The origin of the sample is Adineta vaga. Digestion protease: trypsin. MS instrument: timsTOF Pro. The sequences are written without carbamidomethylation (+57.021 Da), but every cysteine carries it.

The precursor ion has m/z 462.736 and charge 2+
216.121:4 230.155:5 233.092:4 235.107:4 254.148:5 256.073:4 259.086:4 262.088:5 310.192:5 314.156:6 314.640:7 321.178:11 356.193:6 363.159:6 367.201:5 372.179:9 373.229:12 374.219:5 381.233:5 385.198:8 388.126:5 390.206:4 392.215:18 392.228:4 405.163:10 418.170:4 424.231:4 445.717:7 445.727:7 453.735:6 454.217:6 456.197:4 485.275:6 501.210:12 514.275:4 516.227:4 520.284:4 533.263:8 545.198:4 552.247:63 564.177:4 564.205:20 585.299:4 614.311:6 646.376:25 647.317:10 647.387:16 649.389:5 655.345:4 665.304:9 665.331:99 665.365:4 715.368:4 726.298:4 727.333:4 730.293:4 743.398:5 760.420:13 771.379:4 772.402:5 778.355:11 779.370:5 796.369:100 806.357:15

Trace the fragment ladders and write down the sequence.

Precursor m/z 462.736, charge 2+, neutral mass 923.457 Da.

y series, C-terminal residue first, counted from water plus a proton (19.018):
y(n) 321.178: +302.160 = an unassigned stretch
y(n) 392.215: +71.037 = A
y(n) 552.247: +160.032 = C(+57.02)
y(n) 665.331: +113.084 = L/I
y(n) 796.369: +131.038 = M
Beyond the last y ion, up to the whole peptide (MH+): 128.10 = K

b series from the N-terminal end, starting value H+ (1.007):
b(n) 373.229: +372.222 = an unassigned stretch
b(n) 533.263: +160.034 = C(+57.02)
b(n) 778.355: +245.092 = tentatively M + N, order unknown
(MH+ - H2O) less the final b ion: 128.10 = K

From b 778.355, y 321.178 and the neutral mass: 174.06 = tentatively S + S

The steps fix KMLCA{174.06}K, where a mass stands for residues that they leave open. Each L may be isoleucine.

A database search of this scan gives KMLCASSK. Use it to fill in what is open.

Gap 174.06 -> SS (174.064)
The whole peptide comes to 923.457 Da, against 923.457 measured.

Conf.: 0.99
Labelled peaks: y3 +SSK = 321.178; y4 +A = 392.215; y5 +C = 552.247; y6 +L = 665.331; y7 +M = 796.369; b3 +KML = 373.229; b4 +C = 533.263; b7 +ASS = 778.355; y6-H2O = 647.317; b4-NH3 = 516.227; precursor-H2O(2+) = 453.735; int. MLC = 405.163